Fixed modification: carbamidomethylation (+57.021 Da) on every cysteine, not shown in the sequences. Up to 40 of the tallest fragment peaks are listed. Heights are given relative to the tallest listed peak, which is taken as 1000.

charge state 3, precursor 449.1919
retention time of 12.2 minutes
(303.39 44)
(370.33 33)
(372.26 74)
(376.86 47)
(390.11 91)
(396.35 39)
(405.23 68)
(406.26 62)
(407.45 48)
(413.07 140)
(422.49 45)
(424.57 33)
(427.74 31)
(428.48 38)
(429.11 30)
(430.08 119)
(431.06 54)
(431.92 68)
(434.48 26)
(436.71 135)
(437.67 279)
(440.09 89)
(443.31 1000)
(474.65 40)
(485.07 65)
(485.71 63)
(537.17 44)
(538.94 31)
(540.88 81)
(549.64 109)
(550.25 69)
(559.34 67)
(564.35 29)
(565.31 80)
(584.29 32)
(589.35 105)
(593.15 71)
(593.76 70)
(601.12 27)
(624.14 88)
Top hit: CSECGKSFSQR
Conf.: high
Mods: only the fixed ones
Matched intensity: 35%
Backbone bonds with an ion: 3 of 10
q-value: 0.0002
Precursor neutral mass: 1344.554 Da
Stretches of unproven order: C1-S2, E3-K6, S7-F8, S9-R11
Assignments: {"390.11": "y3", "624.14": "y5", "549.64": "y9^2+", "443.31": "parent-18^3+"}

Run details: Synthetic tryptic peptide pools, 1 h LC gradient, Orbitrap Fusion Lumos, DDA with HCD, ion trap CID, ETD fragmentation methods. MS/MS fragmentation: CID. Low-resolution MS/MS; allow 0.5 m/z on fragment masses. Source: synthetic peptides.